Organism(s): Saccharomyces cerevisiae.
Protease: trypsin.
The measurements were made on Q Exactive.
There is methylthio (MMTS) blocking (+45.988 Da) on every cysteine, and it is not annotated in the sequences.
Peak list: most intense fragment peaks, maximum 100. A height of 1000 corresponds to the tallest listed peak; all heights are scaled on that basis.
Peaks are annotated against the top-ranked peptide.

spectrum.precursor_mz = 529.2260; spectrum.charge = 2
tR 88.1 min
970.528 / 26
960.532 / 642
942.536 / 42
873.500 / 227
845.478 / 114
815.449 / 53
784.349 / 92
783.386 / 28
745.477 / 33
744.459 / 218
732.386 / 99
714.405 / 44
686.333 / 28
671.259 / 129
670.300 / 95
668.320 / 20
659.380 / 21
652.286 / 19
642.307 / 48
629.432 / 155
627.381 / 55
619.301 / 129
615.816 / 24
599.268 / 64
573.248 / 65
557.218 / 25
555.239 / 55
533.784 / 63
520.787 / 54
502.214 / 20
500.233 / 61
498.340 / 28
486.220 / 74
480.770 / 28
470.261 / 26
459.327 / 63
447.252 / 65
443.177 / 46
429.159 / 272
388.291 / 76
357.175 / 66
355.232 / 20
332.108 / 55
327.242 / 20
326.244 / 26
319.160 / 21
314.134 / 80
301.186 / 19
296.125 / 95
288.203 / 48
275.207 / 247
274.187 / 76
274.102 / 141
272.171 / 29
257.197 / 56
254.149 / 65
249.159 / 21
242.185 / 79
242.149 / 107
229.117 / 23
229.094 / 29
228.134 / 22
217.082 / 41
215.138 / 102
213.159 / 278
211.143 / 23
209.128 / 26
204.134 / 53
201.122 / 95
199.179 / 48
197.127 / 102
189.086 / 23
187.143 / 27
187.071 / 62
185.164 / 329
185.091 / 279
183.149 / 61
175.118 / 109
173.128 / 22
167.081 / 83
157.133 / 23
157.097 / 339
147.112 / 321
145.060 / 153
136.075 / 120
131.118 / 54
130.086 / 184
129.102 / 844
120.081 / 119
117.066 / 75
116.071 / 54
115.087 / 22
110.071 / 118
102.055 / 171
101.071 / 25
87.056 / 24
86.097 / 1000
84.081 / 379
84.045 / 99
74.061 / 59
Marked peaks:
mz,ion
147.112,y1
443.177,y3
557.218,y4
671.259,y5
784.349,y6
145.060,b2
274.102,b3
129.102,y1-18
130.086,y1-17
117.066,a2
357.175,EIN internal
84.045,E-18 immonium
84.081,K-17 immonium
86.097,L/I immonium
87.056,N immonium
102.055,E immonium
120.081,F immonium
Possible sequences: {"SGEINNFCK": "99%"}
Molecular formula: C43H68N12O15S2; Monoisotopic mass: 1056.4369 Da; Mass error: +0.6 ppm; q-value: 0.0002; Organism: Saccharomyces cerevisiae; Neutral mass: 1056.437 Da; Order taken from the database: S1-G2, F7-C8